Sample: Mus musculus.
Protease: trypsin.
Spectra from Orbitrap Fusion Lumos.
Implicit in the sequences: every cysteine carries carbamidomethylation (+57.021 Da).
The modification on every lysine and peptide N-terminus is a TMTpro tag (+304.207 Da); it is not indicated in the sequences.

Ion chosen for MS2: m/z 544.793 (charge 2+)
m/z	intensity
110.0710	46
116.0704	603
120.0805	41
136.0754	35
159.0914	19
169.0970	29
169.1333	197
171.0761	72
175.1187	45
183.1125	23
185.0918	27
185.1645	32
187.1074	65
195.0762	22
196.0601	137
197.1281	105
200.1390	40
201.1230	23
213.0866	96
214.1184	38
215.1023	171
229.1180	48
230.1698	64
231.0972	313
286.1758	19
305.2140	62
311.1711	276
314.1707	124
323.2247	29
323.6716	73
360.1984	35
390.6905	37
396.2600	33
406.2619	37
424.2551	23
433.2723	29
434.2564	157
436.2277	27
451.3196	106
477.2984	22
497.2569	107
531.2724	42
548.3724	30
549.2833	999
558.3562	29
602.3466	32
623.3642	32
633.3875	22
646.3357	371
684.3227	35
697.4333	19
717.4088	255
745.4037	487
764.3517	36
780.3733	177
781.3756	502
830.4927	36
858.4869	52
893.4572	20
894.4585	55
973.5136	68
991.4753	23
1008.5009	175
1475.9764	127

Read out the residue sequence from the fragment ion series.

Precursor m/z 544.793 at 2+ works out to 1087.571 Da neutral mass.

Take a proton (1.007) as the start and read the b series from the N-terminus:
b1 434.2564: +433.2491 = E with the terminal +304.21
b2 549.2833: +115.0269 = D
b3 646.3357: +97.0524 = P
b4 745.4037: +99.0680 = V
b5 858.4869: +113.0832 = L/I
b6 973.5136: +115.0267 = D
What remains between the final b ion and the whole peptide (MH+, less water)? 97.05 = P

Calculated mass 1087.572 Da; matched peptide EDPVLDP. The ladders do not distinguish L from I.

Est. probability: 99%
Peak labels:
549.28  b2
116.07  y1
745.40  b4
646.34  b3
231.10  y2
717.41  a4
169.13  int. PV-CO
434.26  b1
197.13  int. PV
213.09  y2-H2O
973.51  b6
305.21  tag ion
858.49  b5
229.12  int. LD
531.27  b2-H2O
406.26  a1
830.49  a5
201.12  int. LD-CO